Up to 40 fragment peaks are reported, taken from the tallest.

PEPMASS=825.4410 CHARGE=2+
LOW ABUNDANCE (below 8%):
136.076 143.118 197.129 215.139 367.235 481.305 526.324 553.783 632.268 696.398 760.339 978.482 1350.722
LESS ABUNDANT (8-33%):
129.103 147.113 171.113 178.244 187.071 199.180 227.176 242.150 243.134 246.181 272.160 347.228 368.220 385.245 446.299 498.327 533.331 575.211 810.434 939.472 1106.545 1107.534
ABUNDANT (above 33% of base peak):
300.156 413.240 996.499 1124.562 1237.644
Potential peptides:
#1 LGELLQGENYSVTVK (confidence 99%)
Modified residues: none | Theoretical neutral mass: 1648.8672 Da | Matched intensity: 88% | Bond coverage: 13 of 14 | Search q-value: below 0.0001 | Order not shown by the fragments: L1-G2
What each peak is: 147.113 = y1 +K | 246.181 = y2 +V | 347.228 = y3 +T | 446.299 = y4 +V | 533.331 = y5 +S | 696.398 = y6 +Y | 810.434 = y7 +N | 939.472 = y8 +E | 996.499 = y9 +G | 1124.562 = y10 +Q | 1237.644 = y11 +L | 1350.722 = y12 +L | 171.113 = b2 +LG | 300.156 = b3 +E | 413.240 = b4 +L | 526.324 = b5 +L | 129.103 = y1-H2O | 978.482 = y9-H2O | 1106.545 = y10-H2O | 1107.534 = y10-NH3 | 553.783 = y10-H2O++ | 143.118 = a2 | 272.160 = a3 | 385.245 = a4 | 498.327 = a5 | 187.071 = internal GE | 199.180 = internal LL-CO | 215.139 = internal EL-CO | 227.176 = internal LL | 242.150 = internal LQ | 243.134 = internal EL | 136.076 = immonium Y

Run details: Source species: Moorella thermoacetica ATCC 39073. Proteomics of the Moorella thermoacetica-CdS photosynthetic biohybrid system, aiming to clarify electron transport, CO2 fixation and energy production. Sample conditions: strain: ATCC 39073. Digestion of the proteins employed trypsin. Instrument and fragmentation method: Orbitrap Fusion Lumos, HCD.